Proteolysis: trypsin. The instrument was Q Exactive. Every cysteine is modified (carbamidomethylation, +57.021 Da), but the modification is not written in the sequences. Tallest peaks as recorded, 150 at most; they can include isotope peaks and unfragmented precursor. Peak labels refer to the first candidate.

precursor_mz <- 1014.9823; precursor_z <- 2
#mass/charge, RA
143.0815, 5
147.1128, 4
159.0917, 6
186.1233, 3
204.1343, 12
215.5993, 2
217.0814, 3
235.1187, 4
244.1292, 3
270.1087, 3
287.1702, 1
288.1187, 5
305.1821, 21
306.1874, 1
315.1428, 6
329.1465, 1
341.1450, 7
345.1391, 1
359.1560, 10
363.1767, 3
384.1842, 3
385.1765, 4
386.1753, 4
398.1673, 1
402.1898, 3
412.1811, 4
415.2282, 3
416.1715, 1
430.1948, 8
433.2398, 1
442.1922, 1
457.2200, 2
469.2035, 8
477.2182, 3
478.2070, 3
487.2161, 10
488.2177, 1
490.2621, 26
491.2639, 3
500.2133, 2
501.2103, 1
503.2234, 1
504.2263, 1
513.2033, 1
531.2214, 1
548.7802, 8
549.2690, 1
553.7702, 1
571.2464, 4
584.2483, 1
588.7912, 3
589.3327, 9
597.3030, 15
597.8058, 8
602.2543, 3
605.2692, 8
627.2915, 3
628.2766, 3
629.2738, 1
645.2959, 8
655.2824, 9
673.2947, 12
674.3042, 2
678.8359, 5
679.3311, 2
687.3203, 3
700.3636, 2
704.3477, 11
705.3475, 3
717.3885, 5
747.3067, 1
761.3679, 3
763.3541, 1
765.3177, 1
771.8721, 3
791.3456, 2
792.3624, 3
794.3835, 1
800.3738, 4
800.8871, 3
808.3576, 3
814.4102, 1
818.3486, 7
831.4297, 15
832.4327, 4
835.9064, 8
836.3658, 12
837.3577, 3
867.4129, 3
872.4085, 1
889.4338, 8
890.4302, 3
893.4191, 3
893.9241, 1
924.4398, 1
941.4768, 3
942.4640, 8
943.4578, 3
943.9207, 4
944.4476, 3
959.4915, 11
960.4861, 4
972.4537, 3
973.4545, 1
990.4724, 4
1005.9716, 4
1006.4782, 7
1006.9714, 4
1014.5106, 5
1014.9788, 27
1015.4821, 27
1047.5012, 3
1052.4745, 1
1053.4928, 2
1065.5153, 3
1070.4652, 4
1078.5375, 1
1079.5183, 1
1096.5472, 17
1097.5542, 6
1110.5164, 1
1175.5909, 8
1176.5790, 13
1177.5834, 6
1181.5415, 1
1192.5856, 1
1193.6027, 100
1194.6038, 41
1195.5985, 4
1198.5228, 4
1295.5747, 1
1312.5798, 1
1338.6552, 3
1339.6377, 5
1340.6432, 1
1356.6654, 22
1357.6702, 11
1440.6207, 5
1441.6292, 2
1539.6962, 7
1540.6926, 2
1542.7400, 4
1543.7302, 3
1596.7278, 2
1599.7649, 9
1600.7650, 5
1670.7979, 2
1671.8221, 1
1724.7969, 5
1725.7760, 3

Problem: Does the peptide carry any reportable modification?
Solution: No, none.

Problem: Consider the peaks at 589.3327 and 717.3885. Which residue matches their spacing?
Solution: Measured gap 128.0558 versus residue mass 128.0586: a match to glutamine (Q).

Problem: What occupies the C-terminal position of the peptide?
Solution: Lysine [K].

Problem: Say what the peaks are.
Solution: 147.11 is y1 +K, 204.13 is y2 +G, 305.18 is y3 +T, 433.24 is y4 +Q, 490.26 is y5 +G, 589.33 is y6 +V, 717.39 is y7 +Q, 831.43 is y8 +N, 959.49 is y9 +Q, 1096.55 is y10 +H, 548.78 is y10²⁺, 1193.60 is y11 +P, 597.30 is y11²⁺, 1356.67 is y12 +Y, 678.84 is y12²⁺, 1542.74 is y13 +W, 771.87 is y13²⁺, 1599.76 is y14 +G, 1670.80 is y15 +A, 835.91 is y15²⁺, 893.42 is y16²⁺ +D, 143.08 is b2 +AA, 244.13 is b3 +T, 359.16 is b4 +D, 430.19 is b5 +A, 487.22 is b6 +G, 673.29 is b7 +W, 836.37 is b8 +Y, 1070.47 is b10 +PH, 1198.52 is b11 +Q, 1312.58 is b12 +N, 1440.62 is b13 +Q, 1539.70 is b14 +V, 1596.73 is b15 +G, 1724.80 is b16 +Q, 186.12 is y2-H2O, 287.17 is y3-H2O, 415.23 is y4-H2O, 700.36 is y7-NH3, 814.41 is y8-NH3, 941.48 is y9-H2O, 942.46 is y9-NH3, 1078.54 is y10-H2O, 1079.52 is y10-NH3, 1175.59 is y11-H2O, 1176.58 is y11-NH3, 588.79 is y11-NH3²⁺, 1338.66 is y12-H2O, 1339.64 is y12-NH3, 763.35 is y13-NH3²⁺, 341.15 is b4-H2O, 412.18 is b5-H2O, 469.20 is b6-H2O, 655.28 is b7-H2O, 818.35 is b8-H2O, 645.30 is a7, 808.36 is a8, 1005.97 is prec-H2O²⁺, 1006.48 is prec-NH3²⁺, 1014.98 is prec²⁺, 217.08 is int. TD, 235.12 is int. PH, 270.11 is int. ATD-H2O, 288.12 is int. ATD, 315.14 is int. AGW, 345.14 is int. TDAG, 363.18 is int. PHQ, 477.22 is int. PHQN, 478.21 is int. AGWY, 504.23 is int. GWYP, 704.35 is int. PHQNQV, 159.09 is Imm-W, 306.19 is y3 M+1, 488.22 is b6 M+1, 491.26 is y5 M+1, 597.81 is y11²⁺ M+1, 674.30 is b7 M+1, 705.35 is int. PHQNQV M+1, 832.43 is y8 M+1, 893.92 is y16²⁺ M+1, 1006.97 is prec-NH3²⁺ M+1, 1015.48 is prec²⁺ M+1, 1097.55 is y10 M+1, 1177.58 is y11-NH3 M+1, 1194.60 is y11 M+1, 1195.60 is y11 M+2, 1340.64 is y12-NH3 M+1, 1357.67 is y12 M+1, 1441.63 is b13 M+1, 1540.69 is b14 M+1, 1543.73 is y13 M+1, 1600.77 is y14 M+1

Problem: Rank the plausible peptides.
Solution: AATDAGWYPHQNQVGQTGK
Estimated probability: 99%

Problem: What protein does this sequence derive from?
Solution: Electron transfer flavoprotein alpha-subunit (Alpha-ETF) (Electron transfer flavoprotein large subunit) (ETFLS) (FRAAL5877, Q0RDG7), residues 234 to 252.

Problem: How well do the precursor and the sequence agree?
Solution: The m/z calculates to 1014.9798, so the error is +2.5 ppm.